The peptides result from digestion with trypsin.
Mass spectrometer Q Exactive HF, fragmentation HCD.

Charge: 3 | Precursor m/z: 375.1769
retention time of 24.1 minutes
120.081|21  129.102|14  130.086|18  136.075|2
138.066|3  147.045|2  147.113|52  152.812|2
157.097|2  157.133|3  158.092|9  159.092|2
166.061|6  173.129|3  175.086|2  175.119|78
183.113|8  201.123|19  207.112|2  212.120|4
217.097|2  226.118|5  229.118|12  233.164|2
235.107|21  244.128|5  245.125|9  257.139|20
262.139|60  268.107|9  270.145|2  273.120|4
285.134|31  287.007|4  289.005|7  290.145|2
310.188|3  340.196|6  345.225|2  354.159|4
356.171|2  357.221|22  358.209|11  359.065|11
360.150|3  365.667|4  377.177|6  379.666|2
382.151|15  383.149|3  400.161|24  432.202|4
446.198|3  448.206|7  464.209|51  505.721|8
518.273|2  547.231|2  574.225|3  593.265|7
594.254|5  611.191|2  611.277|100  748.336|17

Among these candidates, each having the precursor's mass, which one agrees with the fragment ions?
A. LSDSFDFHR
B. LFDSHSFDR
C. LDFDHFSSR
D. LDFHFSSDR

Select D (LDFHFSSDR).

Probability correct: 99%
Annotation: 175.119 -> y(1), 290.145 -> y(2), 377.177 -> y(3), 464.209 -> y(4), 611.277 -> y(5), 748.336 -> y(6), 448.206 -> y(7)²⁺, 505.721 -> y(8)²⁺, 229.118 -> b(2), 158.092 -> y(1)-NH3, 273.120 -> y(2)-NH3, 360.150 -> y(3)-NH3, 446.198 -> y(4)-H2O, 593.265 -> y(5)-H2O, 594.254 -> y(5)-NH3, 365.667 -> y(6)-H2O²⁺, 201.123 -> a(2), 207.112 -> int. FS-CO, 217.097 -> int. FS-H2O, 235.107 -> int. FS, 257.139 -> int. FH-CO, 285.134 -> int. FH, 400.161 -> int. DFH, 432.202 -> int. FHF, 547.231 -> int. DFHF, 120.081 -> immonium F